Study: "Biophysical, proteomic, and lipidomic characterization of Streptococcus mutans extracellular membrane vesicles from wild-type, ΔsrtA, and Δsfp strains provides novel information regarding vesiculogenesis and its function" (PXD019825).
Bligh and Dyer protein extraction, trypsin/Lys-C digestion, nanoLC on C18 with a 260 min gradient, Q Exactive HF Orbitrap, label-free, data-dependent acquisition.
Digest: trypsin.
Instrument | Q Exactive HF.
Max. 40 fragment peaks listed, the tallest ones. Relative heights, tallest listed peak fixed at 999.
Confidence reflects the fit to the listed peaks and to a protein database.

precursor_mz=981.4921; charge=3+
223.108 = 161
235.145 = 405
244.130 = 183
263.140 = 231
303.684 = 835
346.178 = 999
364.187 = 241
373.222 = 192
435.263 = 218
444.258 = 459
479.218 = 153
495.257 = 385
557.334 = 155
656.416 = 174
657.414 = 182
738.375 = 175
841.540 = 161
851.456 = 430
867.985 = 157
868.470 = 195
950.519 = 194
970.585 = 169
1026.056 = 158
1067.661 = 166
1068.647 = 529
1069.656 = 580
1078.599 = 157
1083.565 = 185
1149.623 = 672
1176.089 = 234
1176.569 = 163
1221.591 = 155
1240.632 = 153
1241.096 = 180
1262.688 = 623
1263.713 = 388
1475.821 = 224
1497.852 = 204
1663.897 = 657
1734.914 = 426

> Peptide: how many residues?
Peptide length = 26 residues.

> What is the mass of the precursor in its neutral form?
With 1.00728 as the proton mass, (m/z − 1.00728) × 3 = 2941.454 Da.

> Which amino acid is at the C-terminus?
K, that is, lysine.

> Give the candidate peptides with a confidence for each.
{"LSYVEWDSEVASTNVLAQVLKDQGYK": 0.90}

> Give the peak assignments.
m/z 235.145: internal-YV-CO
m/z 244.130: internal-KD
m/z 263.140: internal-YV
m/z 346.178: b3-H2O
m/z 364.187: b3
m/z 495.257: y4
m/z 738.375: y6
m/z 851.456: y7
m/z 867.985: y16(2+)
m/z 950.519: y8
m/z 1078.599: y9
m/z 1149.623: y10
m/z 1176.089: y21(2+)
m/z 1240.632: y22(2+)
m/z 1262.688: y11
m/z 1475.821: y13
m/z 1663.897: y15
m/z 1734.914: y16

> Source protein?
ABC transporter permease/substrate binding protein (IGS65_002940, A0AAX1K4T5), residues 325 to 350.

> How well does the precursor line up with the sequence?
Taking 981.4976 as the calculated m/z, the error equals -5.6 ppm.

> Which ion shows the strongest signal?
Ion: b3-H2O. m/z: 346.178. Corresponds to the first 3 residues (LSY), charge 1+ after loss of water.

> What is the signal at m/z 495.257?
Assignment for m/z 495.257: y4, i.e. the last 4 residues (QGYK), charge 1+.